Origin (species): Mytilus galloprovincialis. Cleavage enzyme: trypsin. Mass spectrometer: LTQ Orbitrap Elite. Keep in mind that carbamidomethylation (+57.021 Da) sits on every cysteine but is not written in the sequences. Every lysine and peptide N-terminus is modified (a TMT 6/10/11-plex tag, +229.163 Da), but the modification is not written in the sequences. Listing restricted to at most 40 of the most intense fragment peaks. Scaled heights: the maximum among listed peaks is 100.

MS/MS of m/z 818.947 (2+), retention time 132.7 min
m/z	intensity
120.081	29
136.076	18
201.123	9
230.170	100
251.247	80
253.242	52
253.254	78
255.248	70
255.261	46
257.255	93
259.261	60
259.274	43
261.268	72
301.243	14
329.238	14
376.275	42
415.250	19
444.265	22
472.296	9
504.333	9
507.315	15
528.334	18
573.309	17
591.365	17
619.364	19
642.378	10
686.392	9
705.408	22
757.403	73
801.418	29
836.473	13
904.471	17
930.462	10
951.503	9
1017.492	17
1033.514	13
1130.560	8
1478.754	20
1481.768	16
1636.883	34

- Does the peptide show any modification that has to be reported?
  The answer is no.

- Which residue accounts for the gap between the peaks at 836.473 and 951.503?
  The gap is 115.030, which matches aspartate (D), residue mass 115.027.

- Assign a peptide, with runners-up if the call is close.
  1) VDELDESLMK: near certain

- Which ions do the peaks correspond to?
  230.170 is cleaved tag, 301.243 is a1, 329.238 is b1, 376.275 is y1, 444.265 is b2, 507.315 is y2, 573.309 is b3, 686.392 is b4, 801.418 is b5, 836.473 is y5, 930.462 is b6, 951.503 is y6, 1017.492 is b7, 1636.883 is p
Probably co-isolated: GQLNDFESTADIDINSQK [z=3] - 415.250 is b2, 504.333 is y2, 528.334 is b3, 591.365 is y3, 642.378 is b4, 705.408 is y4, 757.403 is b5, 904.471 is b6, 1033.514 is b7